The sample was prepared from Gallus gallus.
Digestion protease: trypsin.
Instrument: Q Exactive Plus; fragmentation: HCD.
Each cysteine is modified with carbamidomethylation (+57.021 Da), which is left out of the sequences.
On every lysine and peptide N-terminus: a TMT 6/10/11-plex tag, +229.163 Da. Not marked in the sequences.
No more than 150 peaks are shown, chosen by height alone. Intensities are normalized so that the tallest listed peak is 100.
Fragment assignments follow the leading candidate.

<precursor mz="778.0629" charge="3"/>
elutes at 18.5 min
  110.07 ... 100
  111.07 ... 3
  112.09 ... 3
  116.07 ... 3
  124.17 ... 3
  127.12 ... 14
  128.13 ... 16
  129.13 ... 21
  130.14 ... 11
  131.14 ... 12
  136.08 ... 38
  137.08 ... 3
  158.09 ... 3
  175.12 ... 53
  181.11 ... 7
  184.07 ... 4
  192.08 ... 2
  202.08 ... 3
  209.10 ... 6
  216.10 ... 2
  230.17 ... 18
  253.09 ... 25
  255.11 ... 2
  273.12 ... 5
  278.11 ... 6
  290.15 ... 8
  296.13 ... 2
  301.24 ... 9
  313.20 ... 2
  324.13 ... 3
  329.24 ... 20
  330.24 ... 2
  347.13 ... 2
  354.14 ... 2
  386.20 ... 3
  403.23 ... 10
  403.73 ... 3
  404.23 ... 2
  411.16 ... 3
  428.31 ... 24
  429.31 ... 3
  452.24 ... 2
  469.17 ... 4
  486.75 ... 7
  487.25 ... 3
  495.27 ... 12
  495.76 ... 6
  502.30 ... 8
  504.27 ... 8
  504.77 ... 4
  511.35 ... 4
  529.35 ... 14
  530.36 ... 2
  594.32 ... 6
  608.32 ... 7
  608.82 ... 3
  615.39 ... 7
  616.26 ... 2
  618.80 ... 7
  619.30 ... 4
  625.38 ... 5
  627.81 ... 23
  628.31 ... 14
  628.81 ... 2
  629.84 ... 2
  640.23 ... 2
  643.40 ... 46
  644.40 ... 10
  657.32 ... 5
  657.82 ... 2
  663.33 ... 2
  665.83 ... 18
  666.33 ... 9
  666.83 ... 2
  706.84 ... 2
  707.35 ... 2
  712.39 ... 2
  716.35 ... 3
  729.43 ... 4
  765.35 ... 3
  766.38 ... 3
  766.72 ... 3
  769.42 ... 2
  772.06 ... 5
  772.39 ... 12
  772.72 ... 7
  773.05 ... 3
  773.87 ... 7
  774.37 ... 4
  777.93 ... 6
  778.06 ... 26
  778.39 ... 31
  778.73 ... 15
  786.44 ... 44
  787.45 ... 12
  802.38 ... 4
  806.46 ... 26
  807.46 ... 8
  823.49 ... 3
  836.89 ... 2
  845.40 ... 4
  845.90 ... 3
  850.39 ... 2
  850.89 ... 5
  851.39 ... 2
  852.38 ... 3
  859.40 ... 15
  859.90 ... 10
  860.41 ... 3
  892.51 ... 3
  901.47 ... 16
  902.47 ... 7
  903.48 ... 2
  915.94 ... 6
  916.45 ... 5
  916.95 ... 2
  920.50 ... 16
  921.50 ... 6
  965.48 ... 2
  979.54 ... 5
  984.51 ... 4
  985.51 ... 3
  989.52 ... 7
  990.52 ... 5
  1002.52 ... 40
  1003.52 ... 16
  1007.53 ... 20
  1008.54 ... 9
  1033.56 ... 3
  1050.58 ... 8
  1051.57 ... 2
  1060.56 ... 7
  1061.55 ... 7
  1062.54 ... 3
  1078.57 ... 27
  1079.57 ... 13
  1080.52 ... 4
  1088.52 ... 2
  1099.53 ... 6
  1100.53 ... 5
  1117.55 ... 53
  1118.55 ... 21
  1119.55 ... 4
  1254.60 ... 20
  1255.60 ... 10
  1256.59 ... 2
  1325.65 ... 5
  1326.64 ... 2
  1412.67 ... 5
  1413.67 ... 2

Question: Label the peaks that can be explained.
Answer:
110.07 → imm(H)
111.07 → imm(H) M+1
112.09 → imm(R-17)
127.12 → reporter
128.13 → reporter
129.13 → reporter
130.14 → reporter
131.14 → reporter
136.08 → imm(Y)
137.08 → imm(Y) M+1
158.09 → y1-17
175.12 → y1
181.11 → int(AH-28)
184.07 → int(NS-18)
202.08 → int(NS)
209.10 → int(AH)
216.10 → int(TN)
230.17 → intact tag
253.09 → int(HD)
273.12 → y2-17
278.11 → int(NY)
290.15 → y2
296.13 → int(SAH)
301.24 → a1
324.13 → int(AHD)
329.24 → b1
330.24 → b1 M+1
354.14 → int(HDT)
386.20 → y3-17
403.23 → y3
404.23 → y3 M+1
411.16 → int(SAHD)
428.31 → b2
429.31 → b2 M+1
469.17 → int(HDTN(+0.98))
502.30 → y4
511.35 → b3-18
529.35 → b3
530.36 → b3 M+1
608.32 → b9^2
608.82 → b9^2 M+1
618.80 → y11-18^2
619.30 → y11-18^2 M+1
625.38 → b4-18
627.81 → y11^2
628.31 → y11^2 M+1
628.81 → y11^2 M+2
643.40 → b4
644.40 → b4 M+1
657.32 → b10-17^2
657.82 → b10-17^2 M+1
663.33 → y12^2
665.83 → b10^2
666.33 → b10^2 M+1
666.83 → b10^2 M+2
706.84 → y13^2
707.35 → b11-18^2
712.39 → y6-17
716.35 → b11^2
729.43 → y6
765.35 → b12-17^2
769.42 → y7-17
772.06 → precursor-18^3
772.39 → precursor-17^3
772.72 → precursor-17^3 M+1
773.87 → b12^2
774.37 → b12^2 M+1
778.06 → precursor^3
786.44 → y7
787.45 → y7 M+1
802.38 → b13^2
806.46 → b5
807.46 → b5 M+1
836.89 → y15-17^2
845.40 → y15^2
845.90 → y15^2 M+1
850.39 → b14-18^2
850.89 → b14-17^2
851.39 → b14-17^2 M+1
859.40 → b14^2
859.90 → b14^2 M+1
860.41 → b14^2 M+2
892.51 → a6
901.47 → y8
902.47 → y8 M+1
903.48 → y8 M+2
915.94 → b15^2
916.45 → b15^2 M+1
916.95 → b15^2 M+2
920.50 → b6
921.50 → b6 M+1
965.48 → b16^2
979.54 → a7
984.51 → y9-18
985.51 → y9-18 M+1
989.52 → b7-18
990.52 → b7-18 M+1
1002.52 → y9
1003.52 → y9 M+1
1007.53 → b7
1008.54 → b7 M+1
1050.58 → a8
1060.56 → b8-18
1078.57 → b8
1079.57 → b8 M+1
1099.53 → y10-18
1100.53 → y10-18 M+1
1117.55 → y10
1118.55 → y10 M+1
1119.55 → y10 M+2
1254.60 → y11
1255.60 → y11 M+1
1325.65 → y12
1326.64 → y12 M+1
1412.67 → y13
1413.67 → y13 M+1

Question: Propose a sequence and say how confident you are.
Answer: VVTNYNSAHDTN(+0.98)GNLVIDR
Chance of being right: 0.99

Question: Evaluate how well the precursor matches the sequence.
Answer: Theoretical m/z = 778.0625, thus error = +0.5 ppm.

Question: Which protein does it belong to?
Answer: Protein-glutamine gamma-glutamyltransferase 2 (TGM2, Q01841), residues 298 to 316 (shared; other genes: 1).

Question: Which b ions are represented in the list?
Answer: b1, b2, b3, b4, b5, b6, b7, b8, b9, b10, b11, b12, b13, b14, b15 and b16.

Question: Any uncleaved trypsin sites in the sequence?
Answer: No.